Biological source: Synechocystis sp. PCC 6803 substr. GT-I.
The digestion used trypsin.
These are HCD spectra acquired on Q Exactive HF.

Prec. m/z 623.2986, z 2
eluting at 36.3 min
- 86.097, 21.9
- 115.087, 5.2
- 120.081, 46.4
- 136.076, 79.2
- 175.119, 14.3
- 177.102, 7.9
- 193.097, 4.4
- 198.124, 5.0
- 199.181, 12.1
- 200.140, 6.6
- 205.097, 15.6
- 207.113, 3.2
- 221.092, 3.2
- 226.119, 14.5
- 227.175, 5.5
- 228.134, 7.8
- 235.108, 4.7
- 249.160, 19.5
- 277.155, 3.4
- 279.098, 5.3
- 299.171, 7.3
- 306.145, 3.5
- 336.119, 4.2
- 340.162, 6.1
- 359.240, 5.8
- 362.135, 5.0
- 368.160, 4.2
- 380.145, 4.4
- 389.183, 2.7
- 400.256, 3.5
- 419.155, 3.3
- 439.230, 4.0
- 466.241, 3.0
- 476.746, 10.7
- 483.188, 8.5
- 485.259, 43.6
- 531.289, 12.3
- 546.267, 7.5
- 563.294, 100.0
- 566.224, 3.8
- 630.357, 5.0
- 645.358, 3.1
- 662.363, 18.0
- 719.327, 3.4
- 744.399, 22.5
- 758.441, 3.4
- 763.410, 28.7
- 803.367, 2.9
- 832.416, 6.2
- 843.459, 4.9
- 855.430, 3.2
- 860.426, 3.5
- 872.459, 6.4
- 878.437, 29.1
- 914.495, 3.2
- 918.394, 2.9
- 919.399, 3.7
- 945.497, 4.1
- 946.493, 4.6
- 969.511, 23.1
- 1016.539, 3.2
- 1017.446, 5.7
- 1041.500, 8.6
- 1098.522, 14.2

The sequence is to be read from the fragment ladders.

Precursor m/z = 623.2986, charge = 2+, neutral mass = 1244.583 Da.

y series | from C-terminus | start H2O + H+ (19.018):
y1 175.119: +156.101 = R
y3 466.241: +291.122 = a gap (could be Q + Y, in either order)
y4 563.294: +97.053 = P
y5 662.363: +99.069 = V
y6 763.410: +101.047 = T
y7 878.437: +115.027 = D
y8 1041.500: +163.063 = Y
y9 1098.522: +57.022 = G
Remainder from the last y ion to MH+: 147.07 = F

Series: b; read from: N-terminus; start: a proton (1.007):
b2 205.097: +204.090 = a gap (could be F + G, in either order)
b3 368.160: +163.063 = Y
b4 483.188: +115.028 = D

So far the sequence reads FGYDTVP[291.122 Da]R, with masses in place of the unread parts.

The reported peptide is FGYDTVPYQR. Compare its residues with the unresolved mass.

Gap 291.122 -> YQ (291.122)
Calculated mass 1244.583 Da; observed 1244.583 Da.

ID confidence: confident, 99%
Assigned peaks: 120.081 immonium F; 136.076 immonium Y; 175.119 y1+; 177.102 a2+; 193.097 internal-GY-CO; 205.097 b2+; 221.092 internal-GY; 279.098 internal-YD; 336.119 internal-GYD; 340.162 a3+; 362.135 internal-YDT-H2O; 368.160 b3+; 380.145 internal-YDT; 389.183 internal-PYQ; 466.241 y3+; 483.188 b4+; 546.267 y4-NH3+; 563.294 y4+; 566.224 b5-H2O+; 662.363 y5+; 763.410 y6+; 860.426 y7-H2O+; 878.437 y7+; 1041.500 y8+; 1098.522 y9+